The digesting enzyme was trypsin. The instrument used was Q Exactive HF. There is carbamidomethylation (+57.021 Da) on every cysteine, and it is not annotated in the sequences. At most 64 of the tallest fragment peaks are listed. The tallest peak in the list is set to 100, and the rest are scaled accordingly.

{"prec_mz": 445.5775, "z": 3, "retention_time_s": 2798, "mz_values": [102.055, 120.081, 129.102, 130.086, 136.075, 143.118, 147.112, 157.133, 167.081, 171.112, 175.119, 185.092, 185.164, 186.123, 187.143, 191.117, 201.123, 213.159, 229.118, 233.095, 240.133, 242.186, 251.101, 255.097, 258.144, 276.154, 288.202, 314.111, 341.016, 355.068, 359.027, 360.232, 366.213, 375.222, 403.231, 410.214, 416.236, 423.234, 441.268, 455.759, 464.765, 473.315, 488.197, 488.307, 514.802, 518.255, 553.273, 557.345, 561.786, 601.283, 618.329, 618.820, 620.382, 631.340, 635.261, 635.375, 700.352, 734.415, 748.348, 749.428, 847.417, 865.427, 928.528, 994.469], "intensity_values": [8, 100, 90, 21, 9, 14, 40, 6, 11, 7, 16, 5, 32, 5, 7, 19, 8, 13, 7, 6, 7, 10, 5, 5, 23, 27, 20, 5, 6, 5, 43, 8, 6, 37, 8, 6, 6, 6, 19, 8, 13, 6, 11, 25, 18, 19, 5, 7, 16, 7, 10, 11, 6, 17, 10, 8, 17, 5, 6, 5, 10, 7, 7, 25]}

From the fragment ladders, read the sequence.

For precursor m/z 445.5775 and charge 3+: neutral mass 1333.711 Da.

y series, C-terminal residue first, counted from water plus a proton (19.018):
y1 147.112: +128.094 = K
y2 276.154: +129.042 = E
y3 375.222: +99.068 = V
y4 488.307: +113.085 = L/I
y5 635.375: +147.068 = F
y7 865.427: +230.052 = tentatively D + D
y8 994.469: +129.042 = E
Subtract the last y ion from the whole peptide (MH+): 340.25 = an unassigned stretch

b ions, from the N-terminus, starting at a proton (1.007):
b2 213.159: +212.152 = tentatively L/I + V, order unknown
b ion 700.352: +487.193 = an unassigned stretch
b ion 847.417: +147.065 = F

Given the precursor mass, the b ion at 213.159 and the y ion at 994.469 break bonds that are 128.10 apart: K

Partial sequence: <212.152>KE<230.052>FLVEK. Mass does not tell L from I, so L stands for either.

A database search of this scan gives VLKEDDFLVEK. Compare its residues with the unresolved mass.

212.152: VL, 212.152 by calculation
230.052: DD, 230.054 by calculation
Total: 1333.713 Da calculated, 1333.711 Da from the precursor.

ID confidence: confident
Peak assignments:
m/z 102.055: imm(E)
m/z 120.081: imm(F)
m/z 129.102: y1-18
m/z 130.086: y1-17
m/z 147.112: y1
m/z 185.164: a2
m/z 201.123: internal VE-28
m/z 213.159: b2
m/z 229.118: internal VE
m/z 242.186: internal LK
m/z 258.144: y2-18
m/z 276.154: y2
m/z 375.222: y3
m/z 488.197: internal KEDD
m/z 488.307: y4
m/z 553.273: y9-17^2+
m/z 561.786: y9^2+
m/z 618.329: y10^2+
m/z 635.375: y5
m/z 700.352: b6
m/z 847.417: b7
m/z 865.427: y7
m/z 994.469: y8